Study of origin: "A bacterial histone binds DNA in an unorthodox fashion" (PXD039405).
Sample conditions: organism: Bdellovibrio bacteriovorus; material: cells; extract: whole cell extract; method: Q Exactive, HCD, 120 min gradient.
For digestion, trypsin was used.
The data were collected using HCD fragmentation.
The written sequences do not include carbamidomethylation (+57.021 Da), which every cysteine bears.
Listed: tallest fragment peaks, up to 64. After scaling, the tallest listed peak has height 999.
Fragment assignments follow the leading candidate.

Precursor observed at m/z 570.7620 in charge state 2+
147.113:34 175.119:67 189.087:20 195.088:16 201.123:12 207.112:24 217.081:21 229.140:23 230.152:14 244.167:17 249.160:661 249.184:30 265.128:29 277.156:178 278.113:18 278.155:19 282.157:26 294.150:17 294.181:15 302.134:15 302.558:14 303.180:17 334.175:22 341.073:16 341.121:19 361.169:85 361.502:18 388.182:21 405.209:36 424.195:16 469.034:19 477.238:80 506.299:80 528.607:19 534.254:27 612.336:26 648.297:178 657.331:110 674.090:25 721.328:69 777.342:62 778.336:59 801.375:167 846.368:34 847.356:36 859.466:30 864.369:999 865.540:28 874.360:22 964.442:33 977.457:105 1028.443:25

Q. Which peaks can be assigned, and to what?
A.
175.119: y1
405.209: y3
534.254: y4
648.297: y5
777.342: y6
864.369: y7
977.457: y8
277.156: b2
388.182: y3-NH3
846.368: y7-H2O
249.160: a2
189.087: int. SE-CO
201.123: int. LS
217.081: int. SE

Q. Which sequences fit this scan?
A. YLSENETER
ID confidence: almost certain, 99%

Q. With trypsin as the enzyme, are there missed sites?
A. No missed cleavages.

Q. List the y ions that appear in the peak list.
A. y1, y3, y4, y5, y6, y7 and y8.